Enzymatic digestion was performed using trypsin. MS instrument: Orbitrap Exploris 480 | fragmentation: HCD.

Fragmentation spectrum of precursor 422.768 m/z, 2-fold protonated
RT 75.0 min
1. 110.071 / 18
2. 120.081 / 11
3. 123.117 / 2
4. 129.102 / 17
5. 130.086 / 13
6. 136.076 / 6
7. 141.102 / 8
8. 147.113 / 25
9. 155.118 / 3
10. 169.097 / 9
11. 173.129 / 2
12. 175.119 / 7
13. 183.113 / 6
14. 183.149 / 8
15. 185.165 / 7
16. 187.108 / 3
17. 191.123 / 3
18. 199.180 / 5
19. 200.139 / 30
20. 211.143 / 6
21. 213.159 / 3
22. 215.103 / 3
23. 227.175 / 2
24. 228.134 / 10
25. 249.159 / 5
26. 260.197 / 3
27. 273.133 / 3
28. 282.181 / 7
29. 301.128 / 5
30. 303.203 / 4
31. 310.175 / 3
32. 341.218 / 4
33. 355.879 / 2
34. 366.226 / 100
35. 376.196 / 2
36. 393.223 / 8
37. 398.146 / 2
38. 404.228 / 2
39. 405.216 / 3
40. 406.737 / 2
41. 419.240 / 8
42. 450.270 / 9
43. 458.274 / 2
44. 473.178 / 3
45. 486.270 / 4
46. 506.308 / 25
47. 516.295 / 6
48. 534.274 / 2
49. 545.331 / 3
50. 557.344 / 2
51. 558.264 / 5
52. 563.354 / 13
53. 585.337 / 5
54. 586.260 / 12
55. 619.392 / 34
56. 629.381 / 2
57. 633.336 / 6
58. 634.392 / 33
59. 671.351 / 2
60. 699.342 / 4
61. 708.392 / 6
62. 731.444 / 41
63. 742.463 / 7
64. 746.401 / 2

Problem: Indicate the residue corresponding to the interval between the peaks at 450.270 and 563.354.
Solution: Gap of 113.084 observed, consistent with residue mass 113.084 for leucine or isoleucine (L/I).

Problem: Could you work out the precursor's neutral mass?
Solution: 843.521 Da; that is (m/z − 1.00728) times 2.

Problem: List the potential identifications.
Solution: LPALFGVK
Confidence in the match: 99%

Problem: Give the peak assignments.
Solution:
147.11: y1
303.20: y3
450.27: y4
563.35: y5
634.39: y6
731.44: y7
366.23: y7^2
211.14: b2
282.18: b3
129.10: y1-H2O
130.09: y1-NH3
183.15: a2
141.10: int(PA-CO)
169.10: int(PA)
486.27: int(PALFG)
585.34: int(PALFGV)
120.08: F immonium
Likely also present: HYDGLLK, 2+, precursor 423.23. Ions: y2 260.20, b2 301.13, b4 473.18, y5 545.33, b5 586.26, b6 699.34, y6 708.39